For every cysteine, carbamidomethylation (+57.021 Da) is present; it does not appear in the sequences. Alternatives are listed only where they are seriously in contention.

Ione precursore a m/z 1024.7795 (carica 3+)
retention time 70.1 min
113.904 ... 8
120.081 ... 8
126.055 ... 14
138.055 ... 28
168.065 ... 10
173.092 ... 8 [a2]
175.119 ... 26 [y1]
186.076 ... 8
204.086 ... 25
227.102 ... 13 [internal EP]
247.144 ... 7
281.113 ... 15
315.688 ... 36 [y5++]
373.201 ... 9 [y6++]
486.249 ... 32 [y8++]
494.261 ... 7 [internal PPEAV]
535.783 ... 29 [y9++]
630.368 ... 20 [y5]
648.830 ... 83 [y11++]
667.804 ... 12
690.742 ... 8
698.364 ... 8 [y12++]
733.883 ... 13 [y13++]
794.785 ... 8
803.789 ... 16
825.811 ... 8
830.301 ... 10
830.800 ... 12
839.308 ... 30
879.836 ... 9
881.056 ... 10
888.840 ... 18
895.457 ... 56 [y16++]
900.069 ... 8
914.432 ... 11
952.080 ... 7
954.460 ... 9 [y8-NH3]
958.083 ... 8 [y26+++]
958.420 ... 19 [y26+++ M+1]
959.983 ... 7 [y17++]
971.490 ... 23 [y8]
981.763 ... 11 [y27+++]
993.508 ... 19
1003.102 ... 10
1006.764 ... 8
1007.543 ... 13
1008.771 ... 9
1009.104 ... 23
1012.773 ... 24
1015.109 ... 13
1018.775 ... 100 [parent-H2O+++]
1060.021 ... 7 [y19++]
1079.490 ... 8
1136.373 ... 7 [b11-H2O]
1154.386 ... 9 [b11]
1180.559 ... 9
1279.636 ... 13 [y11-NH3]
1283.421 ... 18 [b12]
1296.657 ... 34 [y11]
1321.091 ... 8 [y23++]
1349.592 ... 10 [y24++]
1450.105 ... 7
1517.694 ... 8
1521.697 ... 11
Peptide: EASSGPEEEAEEPPEAVPEVPEDEAVRR with a calcium ion in place of two protons (+37.947 Da); the site is not settled
Certainty: weak, 40%
Competing matches: none of these - weak, 60%
Neutral mass: 3071.317 Da

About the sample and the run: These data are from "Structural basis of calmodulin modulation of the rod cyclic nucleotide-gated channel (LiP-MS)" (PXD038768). The analysed material came from Bos taurus. Recorded for this sample: material: rod outer segment membranes. Digested with trypsin. Which instrument and fragmentation? Orbitrap Exploris 480 and HCD.